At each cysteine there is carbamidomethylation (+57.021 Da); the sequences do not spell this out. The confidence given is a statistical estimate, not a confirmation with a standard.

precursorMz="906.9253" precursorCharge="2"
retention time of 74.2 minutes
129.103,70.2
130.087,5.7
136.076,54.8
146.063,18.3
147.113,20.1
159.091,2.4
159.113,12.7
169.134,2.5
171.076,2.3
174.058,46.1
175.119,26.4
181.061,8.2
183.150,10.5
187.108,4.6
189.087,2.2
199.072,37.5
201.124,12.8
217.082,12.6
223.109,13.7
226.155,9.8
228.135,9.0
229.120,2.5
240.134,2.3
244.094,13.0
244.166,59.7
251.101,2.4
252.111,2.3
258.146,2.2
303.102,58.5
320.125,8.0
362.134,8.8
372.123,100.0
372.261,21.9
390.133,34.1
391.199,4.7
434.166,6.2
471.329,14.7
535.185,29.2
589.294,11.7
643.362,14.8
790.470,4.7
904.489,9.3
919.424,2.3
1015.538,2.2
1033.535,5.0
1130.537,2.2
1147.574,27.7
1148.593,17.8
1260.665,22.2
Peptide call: [Acetyl]-MESYLNENFGDVKPK
Chance of being right: 0.99
Chemical formula: C80H121N19O27S | Calculated mass: 1811.8400 Da | Mass error: -2.2 ppm | Bond coverage: 11 of 14 | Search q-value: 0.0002 | Source protein: Calcium-transporting ATPase 1 (ACA1, Q37145) | Location: 1-15 | Organism: Arabidopsis thaliana
Assignments: 129.10 is y1-H2O, 130.09 is y1-NH3, 136.08 is Imm-Y, 146.06 is a1, 147.11 is y1, 174.06 is b1, 189.09 is internal ES-CO, 199.07 is internal ES-H2O, 217.08 is internal ES, 223.11 is internal SY-CO, 226.16 is y2-H2O, 228.14 is internal LN, 244.09 is internal NE, 244.17 is y2, 251.10 is internal SY, 303.10 is b2, 320.13 is internal FGD, 362.13 is a3, 372.12 is b3-H2O, 372.26 is y3, 390.13 is b3, 391.20 is internal YLN, 434.17 is internal NFGD, 471.33 is y4, 535.19 is b4-H2O, 904.49 is y8, 1033.54 is y9, 1147.57 is y10, 1260.67 is y11

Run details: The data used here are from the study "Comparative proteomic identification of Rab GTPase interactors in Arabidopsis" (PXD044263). Organism of origin: Arabidopsis thaliana. Recorded for this sample: strain: Col-0; material: roots; treatment: naphthyl acetic acid; dose: 5 µM; time: 3 days after treatment (17 days growth); medium: 0.3x Murashige and Skoog, 1% sucrose, liquid; extract: anti-GFP co-immunoprecipitation of crosslinked microsomes. Protein cleavage by trypsin. Data acquired on Q Exactive.